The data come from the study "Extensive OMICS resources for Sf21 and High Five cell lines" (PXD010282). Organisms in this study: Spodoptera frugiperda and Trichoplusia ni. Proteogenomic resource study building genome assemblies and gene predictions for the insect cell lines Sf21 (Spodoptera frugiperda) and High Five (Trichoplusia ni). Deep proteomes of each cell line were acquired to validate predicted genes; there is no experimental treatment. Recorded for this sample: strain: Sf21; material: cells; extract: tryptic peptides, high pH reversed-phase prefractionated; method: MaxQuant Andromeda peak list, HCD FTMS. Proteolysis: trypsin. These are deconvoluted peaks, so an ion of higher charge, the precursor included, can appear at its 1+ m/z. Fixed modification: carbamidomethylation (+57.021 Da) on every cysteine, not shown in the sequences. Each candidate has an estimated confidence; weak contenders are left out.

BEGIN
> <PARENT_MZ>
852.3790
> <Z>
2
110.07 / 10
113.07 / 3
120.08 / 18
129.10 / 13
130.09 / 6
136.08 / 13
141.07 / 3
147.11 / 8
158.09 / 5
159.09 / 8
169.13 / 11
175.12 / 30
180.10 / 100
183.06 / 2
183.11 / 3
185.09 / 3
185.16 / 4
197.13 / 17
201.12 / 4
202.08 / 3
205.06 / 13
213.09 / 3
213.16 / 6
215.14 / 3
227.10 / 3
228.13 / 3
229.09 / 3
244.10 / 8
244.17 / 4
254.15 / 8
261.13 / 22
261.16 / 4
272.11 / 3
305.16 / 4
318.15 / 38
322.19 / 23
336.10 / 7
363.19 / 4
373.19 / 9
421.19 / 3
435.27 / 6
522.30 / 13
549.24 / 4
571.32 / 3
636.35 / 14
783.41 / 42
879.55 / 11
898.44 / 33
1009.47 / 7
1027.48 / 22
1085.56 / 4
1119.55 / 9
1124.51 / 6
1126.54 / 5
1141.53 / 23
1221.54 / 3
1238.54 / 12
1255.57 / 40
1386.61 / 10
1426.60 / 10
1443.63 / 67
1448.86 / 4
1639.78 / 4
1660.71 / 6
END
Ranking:
1. IM[+15.9949]GMNNEDFNSIFR (0.99)
PTMs: oxidation on M2
Share of listed intensity explained: 64%
Precursor neutral mass: 1702.743 Da
Peptide ends: one end was not made by the enzyme
Stretches of unproven order: I1-M2
Labelled peaks: 175.12 y1+, 322.19 y2+, 435.27 y3+, 522.30 y4+, 636.35 y5+, 783.41 y6+, 898.44 y7+, 1027.48 y8+, 1141.53 y9+, 1255.57 y10+, 1386.61 y11+, 1443.63 y12+, 261.13 b2+, 318.15 b3+, 158.09 y1-NH3+, 305.16 y2-NH3+, 1009.47 y8-H2O+, 1124.51 y9-NH3+, 1238.54 y10-NH3+, 1426.60 y12-NH3+, 197.13 b2-CH4SO+, 254.15 b3-CH4SO+, 183.11 int(SI-H2O), 201.12 int(SI), 202.08 int(NS), 205.06 int(M[+15.9949]G), 229.09 int(NN), 336.10 int(M[+15.9949]GM), 120.08 Imm-F